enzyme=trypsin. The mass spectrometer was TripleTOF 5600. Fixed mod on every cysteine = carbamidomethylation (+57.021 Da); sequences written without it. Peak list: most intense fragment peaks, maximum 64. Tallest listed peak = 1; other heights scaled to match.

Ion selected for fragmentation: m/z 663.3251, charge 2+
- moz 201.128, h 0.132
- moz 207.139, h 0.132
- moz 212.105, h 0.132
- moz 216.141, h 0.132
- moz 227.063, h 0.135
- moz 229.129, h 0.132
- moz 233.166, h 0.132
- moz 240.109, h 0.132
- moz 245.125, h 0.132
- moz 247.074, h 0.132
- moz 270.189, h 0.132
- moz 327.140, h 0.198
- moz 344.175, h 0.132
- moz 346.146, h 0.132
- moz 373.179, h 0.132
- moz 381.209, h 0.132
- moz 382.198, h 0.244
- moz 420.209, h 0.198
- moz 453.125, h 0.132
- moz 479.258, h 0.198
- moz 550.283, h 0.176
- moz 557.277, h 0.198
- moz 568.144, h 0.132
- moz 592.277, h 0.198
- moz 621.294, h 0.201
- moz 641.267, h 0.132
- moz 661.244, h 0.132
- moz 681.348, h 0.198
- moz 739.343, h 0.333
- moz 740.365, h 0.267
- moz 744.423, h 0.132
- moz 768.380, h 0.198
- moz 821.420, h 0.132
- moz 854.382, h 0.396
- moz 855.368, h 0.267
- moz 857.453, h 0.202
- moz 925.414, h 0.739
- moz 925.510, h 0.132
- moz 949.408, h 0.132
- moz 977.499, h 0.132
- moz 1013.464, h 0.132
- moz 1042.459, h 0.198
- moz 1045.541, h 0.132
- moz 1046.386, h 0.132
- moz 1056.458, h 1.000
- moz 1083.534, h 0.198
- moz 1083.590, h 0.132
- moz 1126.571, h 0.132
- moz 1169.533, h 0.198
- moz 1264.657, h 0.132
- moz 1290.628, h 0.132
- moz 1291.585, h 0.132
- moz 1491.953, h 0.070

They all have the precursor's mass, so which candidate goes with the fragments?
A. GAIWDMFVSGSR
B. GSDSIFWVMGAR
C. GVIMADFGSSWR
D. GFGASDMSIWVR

GVIMADFGSSWR, listed as C.

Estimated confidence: 90%
Assigned peaks: y5 at 592.277 | y6 at 739.343 | y7 at 854.382 | y8 at 925.414 | y9 at 1056.458 | y10 at 1169.533 | y2-17 at 344.175